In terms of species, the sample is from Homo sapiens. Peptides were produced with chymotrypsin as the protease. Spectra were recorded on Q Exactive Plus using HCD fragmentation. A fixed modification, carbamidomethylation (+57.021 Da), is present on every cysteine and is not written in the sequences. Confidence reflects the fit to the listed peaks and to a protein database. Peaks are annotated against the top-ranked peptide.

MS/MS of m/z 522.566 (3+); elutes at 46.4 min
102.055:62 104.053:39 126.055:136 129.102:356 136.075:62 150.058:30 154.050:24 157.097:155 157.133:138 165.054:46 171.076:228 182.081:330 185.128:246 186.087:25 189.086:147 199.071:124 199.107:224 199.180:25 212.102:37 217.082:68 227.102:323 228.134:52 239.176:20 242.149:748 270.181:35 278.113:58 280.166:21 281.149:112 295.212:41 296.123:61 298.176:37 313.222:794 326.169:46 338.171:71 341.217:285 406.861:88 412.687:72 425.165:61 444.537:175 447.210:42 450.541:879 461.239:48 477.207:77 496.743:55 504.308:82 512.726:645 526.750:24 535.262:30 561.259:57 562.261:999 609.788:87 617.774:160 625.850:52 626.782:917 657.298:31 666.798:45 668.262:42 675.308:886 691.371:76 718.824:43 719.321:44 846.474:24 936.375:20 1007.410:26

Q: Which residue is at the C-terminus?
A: Methionine, written M.

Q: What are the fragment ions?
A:
mz,ion
102.055,a1+
104.053,imm M
150.058,y1+
189.086,a2+
199.071,b2-H2O+
199.107,PE-CO internal
217.082,b2+
227.102,PE internal
296.123,b3-H2O+
326.169,PEV internal
412.687,y6++
425.165,b4-H2O+
450.541,y11+++
477.207,y7++
512.726,y8++
562.261,y9++
617.774,y10-H2O++
626.782,y10++
666.798,y11-NH3++
668.262,y5+
675.308,y11++
718.824,y12++
719.321,y12++ 13C
936.375,y7-NH3+
1007.410,y8-NH3+

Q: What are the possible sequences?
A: {"ESPEVAERACRMM": 0.99}